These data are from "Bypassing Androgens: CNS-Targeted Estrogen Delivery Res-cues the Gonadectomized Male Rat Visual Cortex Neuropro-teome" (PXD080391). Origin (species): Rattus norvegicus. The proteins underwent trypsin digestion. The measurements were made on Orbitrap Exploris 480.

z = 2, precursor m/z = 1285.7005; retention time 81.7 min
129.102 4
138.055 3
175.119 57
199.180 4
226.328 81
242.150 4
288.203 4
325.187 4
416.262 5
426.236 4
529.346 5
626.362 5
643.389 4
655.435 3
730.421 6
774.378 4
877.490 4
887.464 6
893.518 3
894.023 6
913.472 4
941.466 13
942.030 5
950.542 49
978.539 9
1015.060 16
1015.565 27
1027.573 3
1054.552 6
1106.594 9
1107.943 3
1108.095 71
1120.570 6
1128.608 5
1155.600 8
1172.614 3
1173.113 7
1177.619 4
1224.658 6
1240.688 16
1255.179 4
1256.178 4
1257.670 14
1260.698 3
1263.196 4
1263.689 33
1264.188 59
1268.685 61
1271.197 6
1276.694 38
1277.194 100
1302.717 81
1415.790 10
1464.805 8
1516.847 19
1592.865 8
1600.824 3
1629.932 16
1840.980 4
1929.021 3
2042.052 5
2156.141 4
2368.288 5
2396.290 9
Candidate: LLEGEENRITIPVQTFSNLQIR - almost certain
Molecular formula: C113H188N32O36
Precursor mass error: +0.0 ppm
Matched intensity: 73%
Cleavages seen: 18 of 21
Species: Rattus norvegicus
Order taken from the database: G4-E5, P12-V13
Peak annotations: {"p-17^2": 1277.194, "y11": 1302.717, "y19^2": 1108.095, "b11": 1268.685, "y1": 175.119, "y16^2": 950.542, "p-18^2": 1276.694, "y17^2 isotope": 1015.565, "y13": 1516.847, "a11": 1240.688, "y14": 1629.932, "y17^2": 1015.060, "b8": 941.466, "y12": 1415.790, "y9": 1106.594, "b21": 2396.290, "y8": 978.539, "b14": 1592.865, "b10": 1155.600, "b13": 1464.805, "y20^2 isotope": 1173.113, "y6": 730.421, "b9": 1054.552, "y15^2 isotope": 894.023, "y5-17": 626.362, "y16-17^2": 942.030, "y3": 416.262, "b18": 2042.052, "a21": 2368.288, "y4": 529.346, "a8": 913.472, "y2": 288.203, "y5": 643.389, "b16": 1840.980, "internal-PVQ": 325.187, "y7": 877.490, "a2": 199.180, "internal-PVQT": 426.236, "internal-LQ": 242.150, "y20^2": 1172.614, "y15^2": 893.518}